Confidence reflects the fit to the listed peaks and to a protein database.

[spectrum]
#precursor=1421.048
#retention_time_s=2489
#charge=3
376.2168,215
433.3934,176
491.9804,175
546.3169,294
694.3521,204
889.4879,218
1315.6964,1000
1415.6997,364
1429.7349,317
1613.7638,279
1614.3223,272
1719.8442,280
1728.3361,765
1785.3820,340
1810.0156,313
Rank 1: VGIFNYITQFVNIHQEEEDENALKNPLSETLEGLTQK - 60%
Neutral mass: 4260.122 Da
Interpreted peaks: y3 at 376.2168 | y5 at 546.3169 | b6 at 694.3521 | y8 at 889.4879 | y12 at 1315.6964 | y13 at 1429.7349 | b28-NH3²⁺ at 1613.7638 | b30-H2O²⁺ at 1728.3361

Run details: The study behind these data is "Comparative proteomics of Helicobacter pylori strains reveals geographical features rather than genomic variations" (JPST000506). Conditions of this sample: organism: Helicobacter pylori. The peptides result from digestion with trypsin.